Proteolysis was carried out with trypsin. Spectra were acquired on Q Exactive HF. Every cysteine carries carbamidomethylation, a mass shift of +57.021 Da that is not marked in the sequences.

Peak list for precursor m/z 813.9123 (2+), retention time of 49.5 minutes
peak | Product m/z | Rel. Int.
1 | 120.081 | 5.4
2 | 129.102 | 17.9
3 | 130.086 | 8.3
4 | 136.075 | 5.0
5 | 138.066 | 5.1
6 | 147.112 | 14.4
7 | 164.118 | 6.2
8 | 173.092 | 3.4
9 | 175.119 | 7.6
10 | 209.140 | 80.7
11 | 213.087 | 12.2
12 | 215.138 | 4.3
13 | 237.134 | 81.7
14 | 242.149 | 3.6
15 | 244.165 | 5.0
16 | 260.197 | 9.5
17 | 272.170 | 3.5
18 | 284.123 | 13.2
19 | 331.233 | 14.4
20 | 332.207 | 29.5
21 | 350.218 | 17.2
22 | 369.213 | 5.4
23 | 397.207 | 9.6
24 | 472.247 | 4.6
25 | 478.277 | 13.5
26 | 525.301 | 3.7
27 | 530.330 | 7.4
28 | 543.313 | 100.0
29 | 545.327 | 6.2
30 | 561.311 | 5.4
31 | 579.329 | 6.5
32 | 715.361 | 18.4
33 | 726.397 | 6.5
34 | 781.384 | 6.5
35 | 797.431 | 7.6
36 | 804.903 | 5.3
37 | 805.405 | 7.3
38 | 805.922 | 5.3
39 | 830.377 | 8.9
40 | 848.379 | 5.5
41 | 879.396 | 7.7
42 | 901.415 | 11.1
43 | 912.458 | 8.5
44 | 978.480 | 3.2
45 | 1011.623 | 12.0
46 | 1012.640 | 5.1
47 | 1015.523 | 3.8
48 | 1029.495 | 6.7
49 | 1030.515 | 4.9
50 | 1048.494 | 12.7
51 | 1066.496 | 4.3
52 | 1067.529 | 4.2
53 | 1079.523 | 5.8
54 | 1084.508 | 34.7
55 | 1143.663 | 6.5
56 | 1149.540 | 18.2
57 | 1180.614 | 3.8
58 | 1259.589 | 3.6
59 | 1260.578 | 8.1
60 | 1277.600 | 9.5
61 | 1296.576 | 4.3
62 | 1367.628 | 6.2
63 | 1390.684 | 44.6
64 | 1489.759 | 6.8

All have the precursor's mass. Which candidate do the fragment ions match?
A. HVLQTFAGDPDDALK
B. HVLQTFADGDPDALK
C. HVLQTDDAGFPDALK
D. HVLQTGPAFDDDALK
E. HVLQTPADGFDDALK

B
In terms of matched b and y ions, the counts are 18 for A, 20 for B, 16 for C, 14 for D and 14 for E.

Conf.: secure
Identified fragments: 543.31 is y5, 237.13 is b2, 209.14 is a2, 1390.68 is y13, 1084.51 is b10, 332.21 is b3-H2O, 715.36 is y7, 1149.54 is y11, 129.10 is y1-H2O, 350.22 is b3, 147.11 is y1, 331.23 is y3, 478.28 is b4, 284.12 is PDA internal, 1048.49 is y10, 213.09 is DP internal, 397.21 is PDAL internal, 260.20 is y2, 1277.60 is y12, 912.46 is b8, 130.09 is y1-NH3, 1260.58 is y12-NH3, 797.43 is b7, 805.41 is precursor-H2O++ isotope, 1489.76 is y14, 579.33 is b5, 726.40 is b6, 1367.63 is b13, 561.31 is b5-H2O, 120.08 is F immonium, 804.90 is precursor-H2O++, 1066.50 is b10-H2O, 1296.58 is b12, 525.30 is y5-H2O, 1259.59 is y12-H2O, 242.15 is LQ internal